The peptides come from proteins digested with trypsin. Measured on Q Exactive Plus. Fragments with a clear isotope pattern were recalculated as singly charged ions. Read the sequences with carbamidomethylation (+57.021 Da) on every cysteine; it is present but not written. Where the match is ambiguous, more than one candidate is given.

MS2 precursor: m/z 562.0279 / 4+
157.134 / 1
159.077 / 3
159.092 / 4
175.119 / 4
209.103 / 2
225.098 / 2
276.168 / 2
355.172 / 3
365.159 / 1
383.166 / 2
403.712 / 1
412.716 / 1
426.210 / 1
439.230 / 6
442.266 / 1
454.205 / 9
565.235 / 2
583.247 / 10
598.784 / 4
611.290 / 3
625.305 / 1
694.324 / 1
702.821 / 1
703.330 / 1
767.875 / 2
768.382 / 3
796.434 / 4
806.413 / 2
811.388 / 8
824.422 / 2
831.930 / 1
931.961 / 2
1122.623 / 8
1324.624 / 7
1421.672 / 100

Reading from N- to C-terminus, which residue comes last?
R = arginine.

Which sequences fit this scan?
* TGSHAEKIPQNRDWWYTR (almost certain)

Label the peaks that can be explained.
159.077 b2
159.092 imm. W
175.119 y1
209.103 internal HA
225.098 internal SH
276.168 y2
355.172 a4
365.159 b4-H2O
383.166 b4
403.712 b8-H2O^2
412.716 b8^2
426.210 a5
439.230 y3
442.266 internal AEKI
454.205 b5
565.235 b6-H2O
583.247 b6
598.784 y8^2
611.290 internal PQNRD
625.305 y4
694.324 b7-NH3
702.821 y10-NH3^2
767.875 y11^2
768.382 y11^2 iso1
796.434 a8
806.413 b8-H2O
811.388 y5
824.422 b8
831.930 y12^2
931.961 y14^2
1324.624 y9
1421.672 y10

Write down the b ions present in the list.
b2, b4, b5, b6 and b8.

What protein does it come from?
Small ribosomal subunit protein eS19 (rps19e, A0A060HNG4), residues 37 to 54.

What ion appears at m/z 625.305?
m/z 625.305: y4, the last 4 residues (WYTR), charge 1+.

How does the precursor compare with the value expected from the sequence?
The calculated m/z is 562.0279, so the error is 0.0 ppm.